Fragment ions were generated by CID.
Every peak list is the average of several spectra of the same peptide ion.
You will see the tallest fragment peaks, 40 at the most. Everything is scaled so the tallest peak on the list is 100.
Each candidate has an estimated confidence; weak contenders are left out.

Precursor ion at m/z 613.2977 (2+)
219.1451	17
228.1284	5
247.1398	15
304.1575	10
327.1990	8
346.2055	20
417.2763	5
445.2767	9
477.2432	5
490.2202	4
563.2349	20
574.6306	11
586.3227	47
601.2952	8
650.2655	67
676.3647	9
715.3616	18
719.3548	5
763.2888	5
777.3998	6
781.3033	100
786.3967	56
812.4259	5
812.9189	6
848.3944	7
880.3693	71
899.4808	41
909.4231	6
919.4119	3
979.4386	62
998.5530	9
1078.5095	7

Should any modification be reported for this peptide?
No modification to report.

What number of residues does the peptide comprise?
It contains 11 residues.

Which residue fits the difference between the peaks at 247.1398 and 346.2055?
That is a gap of 99.0657, so it matches valine (V) (residue mass 99.0684).

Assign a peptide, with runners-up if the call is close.
FVVVMSGSDER
How sure: almost certain, 99%

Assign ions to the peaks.
a2 (219.1451), b2 (247.1398), y2 (304.1575), b3 (346.2055), a4 (417.2763), b4 (445.2767), y9^2+ (490.2202), y5 (563.2349), y6 (650.2655), y7-H2O (763.2888), y7 (781.3033), y8 (880.3693), y9 (979.4386), y10 (1078.5095)

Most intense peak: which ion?
The peak at m/z 781.3033 is the ion y7, which here means the last 7 residues (MSGSDER), charge 1+.

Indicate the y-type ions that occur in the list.
y2, y5, y6, y7, y8, y9 and y10.

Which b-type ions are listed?
b2, b3 and b4.

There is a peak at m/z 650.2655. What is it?
m/z 650.2655 represents y6, namely the last 6 residues (SGSDER), charge 1+.